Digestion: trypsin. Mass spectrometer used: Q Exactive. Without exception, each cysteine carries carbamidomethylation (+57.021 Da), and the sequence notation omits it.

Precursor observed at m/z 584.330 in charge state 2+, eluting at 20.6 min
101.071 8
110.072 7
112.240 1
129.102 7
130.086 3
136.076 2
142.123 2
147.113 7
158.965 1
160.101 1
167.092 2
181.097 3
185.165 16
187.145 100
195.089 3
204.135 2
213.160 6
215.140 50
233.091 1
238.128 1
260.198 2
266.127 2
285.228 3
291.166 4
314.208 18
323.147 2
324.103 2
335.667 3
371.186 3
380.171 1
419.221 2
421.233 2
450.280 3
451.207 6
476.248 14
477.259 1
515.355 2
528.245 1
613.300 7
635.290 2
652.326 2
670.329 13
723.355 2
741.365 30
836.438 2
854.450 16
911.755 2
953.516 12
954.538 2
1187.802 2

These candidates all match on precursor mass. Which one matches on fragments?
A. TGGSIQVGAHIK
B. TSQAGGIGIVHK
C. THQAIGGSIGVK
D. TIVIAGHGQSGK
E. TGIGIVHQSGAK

The answer is TIVIAGHGQSGK, option D. Match counts for b and y ions: 2 for A, 1 for B, 1 for C, 15 for D and 1 for E.

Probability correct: 0.99
Annotated peaks: 147.113: y1, 204.135: y2, 291.166: y3, 419.221: y4, 476.248: y5, 613.300: y6, 670.329: y7, 335.667: y7²⁺, 741.365: y8, 371.186: y8²⁺, 854.450: y9, 953.516: y10, 477.259: y10²⁺, 215.140: b2, 314.208: b3, 129.102: y1-H2O, 130.086: y1-NH3, 723.355: y8-H2O, 836.438: y9-H2O, 187.145: a2, 167.092: internal GH-CO, 185.165: internal IV-CO, 195.089: internal GH, 213.160: internal IV, 266.127: internal AGH, 323.147: internal HGQ, 380.171: internal GHGQ, 101.071: imm Q, 110.072: imm H